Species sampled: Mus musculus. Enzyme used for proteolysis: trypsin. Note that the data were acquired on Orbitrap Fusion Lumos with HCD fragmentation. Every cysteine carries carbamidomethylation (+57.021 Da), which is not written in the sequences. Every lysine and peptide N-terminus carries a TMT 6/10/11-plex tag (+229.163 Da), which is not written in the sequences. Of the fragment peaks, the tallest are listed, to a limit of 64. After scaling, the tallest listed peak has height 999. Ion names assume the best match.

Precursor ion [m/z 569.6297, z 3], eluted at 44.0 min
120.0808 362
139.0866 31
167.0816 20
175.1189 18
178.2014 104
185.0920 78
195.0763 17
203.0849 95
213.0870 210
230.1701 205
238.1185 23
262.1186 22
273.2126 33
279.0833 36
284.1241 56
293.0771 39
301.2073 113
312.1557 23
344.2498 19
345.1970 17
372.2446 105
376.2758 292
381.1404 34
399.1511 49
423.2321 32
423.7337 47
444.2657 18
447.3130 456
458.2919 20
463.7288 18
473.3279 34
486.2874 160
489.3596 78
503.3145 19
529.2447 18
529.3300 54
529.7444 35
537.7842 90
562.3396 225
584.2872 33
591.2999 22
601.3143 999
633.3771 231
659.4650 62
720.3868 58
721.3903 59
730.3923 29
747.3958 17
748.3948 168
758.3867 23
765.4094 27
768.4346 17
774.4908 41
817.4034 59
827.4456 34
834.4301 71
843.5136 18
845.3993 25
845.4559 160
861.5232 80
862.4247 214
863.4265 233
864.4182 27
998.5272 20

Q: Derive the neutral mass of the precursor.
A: M = (m/z − 1.00728) × 3 = 1705.867 Da.

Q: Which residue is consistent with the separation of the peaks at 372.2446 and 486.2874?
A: The gap equals 114.0428 and corresponds to asparagine (N), which has a residue mass of 114.0429.

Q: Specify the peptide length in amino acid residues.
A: Peptide length = 12 residues.

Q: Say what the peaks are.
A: y1 +K at 376.2758 | y2 +A at 447.3130 | y3 +D at 562.3396 | y4 +A at 633.3771 | y6 +PD at 845.4559 | y6²⁺ at 423.2321 | b1 +A at 301.2073 | b2 +A at 372.2446 | b3 +N at 486.2874 | b4 +D at 601.3143 | b6 +FN at 862.4247 | y5-H2O at 730.3923 | y6-H2O at 827.4456 | b4-NH3 at 584.2872 | b6-NH3 at 845.3993 | a1 at 273.2126 | a2 at 344.2498 | a3 at 458.2919 | a6 at 834.4301 | internal PD-CO at 185.0920 | internal PD at 213.0870 | internal FN at 262.1186 | internal PDA at 284.1241 | internal PDAD at 399.1511 | F immonium at 120.0808 | cleaved tag at 230.1701 | b6 13C at 863.4265

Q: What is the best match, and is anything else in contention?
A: AANDFNPDADAK (confidence 0.99)

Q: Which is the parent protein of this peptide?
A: Annexin A6 (Anxa6, P14824), residues 359 to 370; it is shared, with other genes numbering 1.

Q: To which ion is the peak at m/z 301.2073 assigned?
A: m/z 301.2073 is due to b1, that is, the first residue (A), charge 1+.

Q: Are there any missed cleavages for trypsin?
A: No.

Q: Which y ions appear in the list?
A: y1, y2, y3, y4 and y6.